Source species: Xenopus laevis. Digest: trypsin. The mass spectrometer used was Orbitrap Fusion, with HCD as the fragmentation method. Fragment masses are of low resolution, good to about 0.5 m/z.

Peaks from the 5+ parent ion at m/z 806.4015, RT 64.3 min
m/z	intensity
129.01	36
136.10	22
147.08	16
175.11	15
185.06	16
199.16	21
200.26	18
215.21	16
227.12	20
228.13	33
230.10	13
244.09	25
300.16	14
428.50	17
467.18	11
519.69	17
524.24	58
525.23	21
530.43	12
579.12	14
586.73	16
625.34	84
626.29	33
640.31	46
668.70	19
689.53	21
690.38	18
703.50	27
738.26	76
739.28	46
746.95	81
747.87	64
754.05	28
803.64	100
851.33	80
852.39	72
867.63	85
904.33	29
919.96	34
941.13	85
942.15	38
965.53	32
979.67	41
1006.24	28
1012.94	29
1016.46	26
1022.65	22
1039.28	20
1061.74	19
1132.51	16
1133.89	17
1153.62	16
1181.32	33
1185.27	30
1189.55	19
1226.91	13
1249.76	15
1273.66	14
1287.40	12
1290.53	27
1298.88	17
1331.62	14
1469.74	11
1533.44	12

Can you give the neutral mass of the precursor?
4026.971 Da = 5 × (m/z − 1.00728).

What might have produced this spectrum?
GAVISQIRSDHDVNIQFPDKNDENQDQIIITGYER (secure, 99%)

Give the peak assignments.
129.01: b2 | 136.10: Y immonium | 175.11: y1 | 228.13: b3 | 467.18: y3 | 524.24: y4 | 525.23: y4 iso1 | 625.34: y5 | 626.29: y5 iso1 | 640.31: b12(2+) | 738.26: y6 | 739.28: y6 iso1 | 746.95: b14(2+) | 803.64: b15(2+) | 851.33: y7 | 867.63: b16(2+) | 904.33: y15(2+) | 941.13: b17(2+) | 979.67: b26(3+) | 1189.55: y10-H2O | 1290.53: b23(2+)